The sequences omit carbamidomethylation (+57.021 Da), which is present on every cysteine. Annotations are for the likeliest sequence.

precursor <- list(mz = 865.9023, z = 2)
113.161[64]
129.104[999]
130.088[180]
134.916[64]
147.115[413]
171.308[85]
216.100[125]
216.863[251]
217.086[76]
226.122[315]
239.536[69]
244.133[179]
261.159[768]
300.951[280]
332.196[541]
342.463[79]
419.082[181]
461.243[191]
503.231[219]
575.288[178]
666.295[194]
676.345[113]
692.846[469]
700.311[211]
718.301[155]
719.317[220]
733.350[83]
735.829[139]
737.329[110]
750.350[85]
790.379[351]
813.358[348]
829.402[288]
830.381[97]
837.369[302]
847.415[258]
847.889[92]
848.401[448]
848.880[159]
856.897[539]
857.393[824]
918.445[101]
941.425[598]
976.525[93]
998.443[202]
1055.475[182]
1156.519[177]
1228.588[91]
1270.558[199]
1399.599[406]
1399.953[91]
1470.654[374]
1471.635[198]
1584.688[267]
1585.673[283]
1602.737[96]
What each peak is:
- y1-18, 129.104
- p-17^2, 857.393
- y2, 261.159
- b8, 941.425
- y3, 332.196
- p-18^2, 856.897
- y12^2, 692.846
- y1, 147.115
- b13, 1399.599
- b14, 1470.654
- y8, 790.379
- b7, 813.358
- b15, 1584.688
- b5, 503.231
- b13^2, 700.311
- b9, 998.443
- b12, 1270.558
- b6, 666.295
- y4, 461.243
- b10, 1055.475
- y1-17, 130.088
- y2-17, 244.133
- y5, 575.288
- b11, 1156.519
- b14^2, 735.829
- int TN, 216.100
- y6, 676.345
- y9, 918.445
- y11, 1228.588
- y13^2, 750.350
- y7, 733.350
Peptide matches:
1. GSSDRYFQGGTNEANK	high
Modified residues: none
Molecular formula: C71H107N23O28
Calculated monoisotopic mass: 1729.7656 Da
Cleavages seen: 13 of 15
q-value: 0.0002
Observed mass: 1729.790 Da

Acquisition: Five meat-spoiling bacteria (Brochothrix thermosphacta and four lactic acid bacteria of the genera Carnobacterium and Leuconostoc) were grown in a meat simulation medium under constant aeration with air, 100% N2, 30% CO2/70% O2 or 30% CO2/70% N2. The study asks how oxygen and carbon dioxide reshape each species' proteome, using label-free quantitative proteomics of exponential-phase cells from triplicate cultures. The proteins had been digested by trypsin. MS2 spectra: HCD, acquired on Q Exactive HF-X.